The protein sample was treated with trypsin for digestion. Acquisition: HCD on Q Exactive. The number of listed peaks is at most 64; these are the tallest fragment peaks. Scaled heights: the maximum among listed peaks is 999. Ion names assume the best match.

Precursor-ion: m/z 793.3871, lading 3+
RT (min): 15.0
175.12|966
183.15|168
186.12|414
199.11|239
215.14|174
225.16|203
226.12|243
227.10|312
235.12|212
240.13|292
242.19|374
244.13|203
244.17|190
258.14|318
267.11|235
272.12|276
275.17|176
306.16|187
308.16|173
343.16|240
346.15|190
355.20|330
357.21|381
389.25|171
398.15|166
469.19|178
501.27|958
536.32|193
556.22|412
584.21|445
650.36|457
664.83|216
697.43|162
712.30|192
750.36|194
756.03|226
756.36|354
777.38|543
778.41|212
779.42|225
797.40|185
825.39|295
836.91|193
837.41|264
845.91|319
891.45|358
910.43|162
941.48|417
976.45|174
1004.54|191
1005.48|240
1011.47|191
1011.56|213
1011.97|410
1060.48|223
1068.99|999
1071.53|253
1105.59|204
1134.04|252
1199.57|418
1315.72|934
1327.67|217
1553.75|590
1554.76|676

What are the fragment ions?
[(175.12, "y1"), (389.25, "y3"), (536.32, "y4"), (650.36, "y5"), (778.41, "y6"), (941.48, "y7"), (1199.57, "y9"), (1327.67, "y10"), (1553.75, "y12"), (777.38, "y12 2+"), (845.91, "y13 2+"), (910.43, "y14 2+"), (1011.47, "y16 2+"), (1068.99, "y17 2+"), (242.19, "b2"), (357.21, "b3"), (825.39, "b7"), (186.12, "y3-H2O 2+"), (836.91, "y13-H2O 2+"), (837.41, "y13-NH3 2+"), (1060.48, "y17-NH3 2+"), (225.16, "b2-NH3"), (797.40, "a7"), (199.11, "internal-PE-CO"), (215.14, "internal-TI"), (227.10, "internal-PE"), (235.12, "internal-HP"), (240.13, "internal-EK-H2O"), (244.13, "internal-KD"), (258.14, "internal-EK"), (267.11, "internal-EH"), (355.20, "internal-PEK"), (398.15, "internal-MEH"), (469.19, "internal-AMEH"), (1011.97, "y16 2+ iso1"), (1554.76, "y12 iso1")]

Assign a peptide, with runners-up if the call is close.
LKDAMEHPEKEEYQNFTIR
Confidence: 99%

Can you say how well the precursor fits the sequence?
The calculated m/z is 793.3864, so the error is +0.9 ppm.

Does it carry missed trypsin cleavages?
The sequence shows 2: after K2 and K10.

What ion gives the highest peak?
The ion observed at m/z 1068.99 is y17 2+. It represents the last 17 residues (DAMEHPEKEEYQNFTIR), charge 2+.

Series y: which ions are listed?
y1, y3, y4, y5, y6, y7, y9, y10, y12, y13, y14, y16 and y17.